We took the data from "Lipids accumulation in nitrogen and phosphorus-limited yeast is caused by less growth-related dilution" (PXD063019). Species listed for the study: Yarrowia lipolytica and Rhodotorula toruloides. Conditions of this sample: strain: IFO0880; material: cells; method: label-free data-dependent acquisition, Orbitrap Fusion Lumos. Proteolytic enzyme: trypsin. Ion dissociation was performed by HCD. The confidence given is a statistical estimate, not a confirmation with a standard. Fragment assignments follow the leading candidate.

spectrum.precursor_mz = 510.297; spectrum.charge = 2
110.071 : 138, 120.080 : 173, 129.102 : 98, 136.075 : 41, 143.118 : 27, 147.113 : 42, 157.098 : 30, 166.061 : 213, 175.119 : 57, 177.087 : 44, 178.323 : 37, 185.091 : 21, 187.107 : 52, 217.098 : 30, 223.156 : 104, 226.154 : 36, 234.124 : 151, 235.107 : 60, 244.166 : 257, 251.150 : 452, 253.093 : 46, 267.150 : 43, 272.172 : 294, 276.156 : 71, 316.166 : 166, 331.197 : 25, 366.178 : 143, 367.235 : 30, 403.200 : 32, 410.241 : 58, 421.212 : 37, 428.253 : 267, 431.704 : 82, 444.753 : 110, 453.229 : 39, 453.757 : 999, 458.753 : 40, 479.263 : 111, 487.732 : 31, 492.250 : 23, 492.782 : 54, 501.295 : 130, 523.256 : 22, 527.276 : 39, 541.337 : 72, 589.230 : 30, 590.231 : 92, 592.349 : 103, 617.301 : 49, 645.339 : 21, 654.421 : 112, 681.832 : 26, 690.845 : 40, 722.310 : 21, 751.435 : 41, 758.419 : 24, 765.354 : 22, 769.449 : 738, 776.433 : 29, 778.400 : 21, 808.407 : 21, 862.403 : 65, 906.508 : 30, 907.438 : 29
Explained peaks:
y(1) 147.113
y(2) 244.166
y(3) 331.197
y(4) 428.253
y(5) 541.337
y(6) 654.421
y(7) 769.449
y(8) 906.508
y(8)^2 453.757
b(2) 251.150
b(3) 366.178
b(4) 479.263
b(5) 592.349
b(7) 776.433
y(1)-18 129.102
y(2)-18 226.154
y(4)-18 410.241
y(7)-18 751.435
y(8)-18^2 444.753
b(7)-18 758.419
a(2) 223.156
precursor-18^2 501.295
int(PS-28) 157.098
int(PS) 185.091
int(HD) 253.093
imm. H 110.071
First choice: IHDIIPSPK - 0.99
Elemental formula: C47H78N12O13
Monoisotopic mass: 1018.5811 Da
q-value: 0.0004
Measured neutral mass: 1018.579 Da
Stretches of unproven order: none